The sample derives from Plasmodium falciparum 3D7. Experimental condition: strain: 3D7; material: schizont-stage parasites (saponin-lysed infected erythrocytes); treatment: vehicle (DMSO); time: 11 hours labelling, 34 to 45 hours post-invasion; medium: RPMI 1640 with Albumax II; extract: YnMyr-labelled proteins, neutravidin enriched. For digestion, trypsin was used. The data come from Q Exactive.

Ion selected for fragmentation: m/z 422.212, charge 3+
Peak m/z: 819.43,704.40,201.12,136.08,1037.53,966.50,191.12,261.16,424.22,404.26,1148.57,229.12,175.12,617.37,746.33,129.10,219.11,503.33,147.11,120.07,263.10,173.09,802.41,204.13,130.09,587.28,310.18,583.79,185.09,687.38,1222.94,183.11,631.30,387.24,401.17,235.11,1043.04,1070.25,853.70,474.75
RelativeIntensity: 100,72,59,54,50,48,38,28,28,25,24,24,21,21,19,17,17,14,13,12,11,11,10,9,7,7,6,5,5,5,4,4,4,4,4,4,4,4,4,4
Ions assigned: y_1 +K (147.11); y_2 +G (204.13); y_3 +G (261.16); y_4 +Y (424.22); y_5 +Y (587.28); y_1-H2O (129.10); y_1-NH3 (130.09); b_3-H2O (387.24); immonium Y (136.08)
Leading candidate: KYIESGYYGGK
Chance of being right: 0.99
Next best: n/a
Mods: none
Chemical formula: C59H85N13O18
Explained intensity: 21%
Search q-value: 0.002
From protein: H(+)-exporting diphosphatase (PF3D7_1235200, Q8I570)
Position in protein: 993-1003
Taxon: Plasmodium falciparum
Precursor neutral mass: 1263.614 Da